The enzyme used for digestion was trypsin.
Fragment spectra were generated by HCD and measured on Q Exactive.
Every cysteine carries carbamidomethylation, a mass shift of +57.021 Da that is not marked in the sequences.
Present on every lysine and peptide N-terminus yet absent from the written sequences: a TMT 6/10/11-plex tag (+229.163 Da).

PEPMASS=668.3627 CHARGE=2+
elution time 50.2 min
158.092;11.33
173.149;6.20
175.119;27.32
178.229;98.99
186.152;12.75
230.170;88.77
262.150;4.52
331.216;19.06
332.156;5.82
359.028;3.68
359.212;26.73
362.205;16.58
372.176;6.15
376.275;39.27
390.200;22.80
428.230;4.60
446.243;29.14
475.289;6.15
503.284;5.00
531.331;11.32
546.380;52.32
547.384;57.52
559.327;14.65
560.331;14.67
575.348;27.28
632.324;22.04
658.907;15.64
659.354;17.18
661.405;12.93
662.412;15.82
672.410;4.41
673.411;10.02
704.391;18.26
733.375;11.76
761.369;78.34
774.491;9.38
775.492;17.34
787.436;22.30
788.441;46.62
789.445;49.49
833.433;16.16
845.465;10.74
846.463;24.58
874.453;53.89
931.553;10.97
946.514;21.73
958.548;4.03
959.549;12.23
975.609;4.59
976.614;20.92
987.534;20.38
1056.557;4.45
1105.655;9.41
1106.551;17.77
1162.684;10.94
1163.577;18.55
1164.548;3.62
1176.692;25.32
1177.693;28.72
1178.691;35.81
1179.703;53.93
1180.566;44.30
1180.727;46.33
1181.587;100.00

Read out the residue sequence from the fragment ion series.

From precursor m/z 668.3627 and charge 2+, the neutral mass comes to 1334.711 Da.

From the C-terminus, the y series, with water plus one proton (19.018) as its origin:
y1 175.119: +156.101 = R
y2 262.150: +87.031 = S
y ion 575.348: +313.198 = a gap, left open
y ion 704.391: +129.043 = E
y ion 833.433: +129.042 = E
y ion 946.514: +113.081 = L/I
Last y ion to whole peptide (MH+): 389.20 = C(+57.02) with the terminal +229.16

b series from the N-terminal end, starting value H+ (1.007):
b1 390.200: +389.193 = C(+57.02) with the terminal +229.16
b2 503.284: +113.084 = L/I
b3 632.324: +129.040 = E
b4 761.369: +129.045 = E
b5 874.453: +113.084 = L/I
b6 987.534: +113.081 = L/I
Last b ion to whole peptide (MH+, less water): 330.17 = a gap, left open

Joining the ladders at b 987.534 and y 262.150: 87.04 = S

Sequence matched: CLEELLSSR (theoretical mass 1334.707 Da). The mass differences alone cannot distinguish L from I.

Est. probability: 99%
Fragment ions: y1-NH3+ 158.092, y1+ 175.119, whole tag 230.170, y2+ 262.150, y3-NH3+ 332.156, a1+ 362.205, internal LEE 372.176, b1+ 390.200, a2+ 475.289, b2+ 503.284, y5+ 575.348, b3+ 632.324, prec-H2O++ 659.354, y6+ 704.391, a4+ 733.375, b4+ 761.369, y7+ 833.433, b5+ 874.453, y8+ 946.514, b6+ 987.534, b7-H2O+ 1056.557